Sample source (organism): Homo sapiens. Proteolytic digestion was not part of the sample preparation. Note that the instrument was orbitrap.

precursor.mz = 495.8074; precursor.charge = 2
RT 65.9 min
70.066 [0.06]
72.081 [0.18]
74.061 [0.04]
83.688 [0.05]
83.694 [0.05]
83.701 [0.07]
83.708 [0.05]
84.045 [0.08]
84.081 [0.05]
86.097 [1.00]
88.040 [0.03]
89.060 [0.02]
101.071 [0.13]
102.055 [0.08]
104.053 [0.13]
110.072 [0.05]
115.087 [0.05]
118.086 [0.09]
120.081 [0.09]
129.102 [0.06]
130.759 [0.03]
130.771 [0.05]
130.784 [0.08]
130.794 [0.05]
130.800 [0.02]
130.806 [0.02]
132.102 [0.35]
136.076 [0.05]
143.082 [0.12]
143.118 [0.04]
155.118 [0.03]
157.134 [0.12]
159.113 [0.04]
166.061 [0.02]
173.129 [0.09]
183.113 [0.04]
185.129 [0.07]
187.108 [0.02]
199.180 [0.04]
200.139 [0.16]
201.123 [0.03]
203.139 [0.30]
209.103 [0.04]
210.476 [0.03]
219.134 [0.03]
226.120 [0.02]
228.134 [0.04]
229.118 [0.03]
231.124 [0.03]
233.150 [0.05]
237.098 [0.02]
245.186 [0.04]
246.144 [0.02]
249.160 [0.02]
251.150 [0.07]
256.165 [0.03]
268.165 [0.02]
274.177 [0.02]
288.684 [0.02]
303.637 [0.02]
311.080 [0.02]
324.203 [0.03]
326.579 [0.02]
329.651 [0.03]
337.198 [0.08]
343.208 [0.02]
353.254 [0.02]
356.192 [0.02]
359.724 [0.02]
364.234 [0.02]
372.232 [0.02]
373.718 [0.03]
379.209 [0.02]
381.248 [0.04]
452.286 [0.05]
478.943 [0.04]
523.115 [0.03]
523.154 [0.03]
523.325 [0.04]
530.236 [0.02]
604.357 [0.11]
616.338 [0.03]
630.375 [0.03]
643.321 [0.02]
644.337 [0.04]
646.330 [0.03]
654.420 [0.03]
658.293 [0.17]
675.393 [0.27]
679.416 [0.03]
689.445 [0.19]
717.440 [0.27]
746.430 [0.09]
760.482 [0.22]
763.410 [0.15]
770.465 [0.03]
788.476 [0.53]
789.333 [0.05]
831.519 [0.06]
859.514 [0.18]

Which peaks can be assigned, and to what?
70.066 -> immonium P; 84.081 -> immonium K-NH3; 86.097 -> immonium L/I; 110.072 -> immonium H; 132.102 -> y1+; 185.129 -> y2-H2O+; 203.139 -> y2+; 226.120 -> internal-APG; 256.165 -> y3-H2O+; 268.165 -> internal-PGL; 274.177 -> y3+; 337.198 -> b3+; 381.248 -> internal-PGLI; 452.286 -> internal-PGLIA; 523.325 -> internal-PGLIAA; 604.357 -> b6+; 654.420 -> y7+; 689.445 -> a7+; 717.440 -> b7+; 760.482 -> a8+; 770.465 -> b8-H2O+; 788.476 -> b8+; 831.519 -> a9+; 859.514 -> b9+

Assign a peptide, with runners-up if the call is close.
KHAPGLIAAL, 98%

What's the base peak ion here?
m/z 86.097 is immonium L/I: the immonium ion of leucine or isoleucine.

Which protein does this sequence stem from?
BRO1 domain-containing protein BROX (BROX, Q5VW32), residues 203 to 212.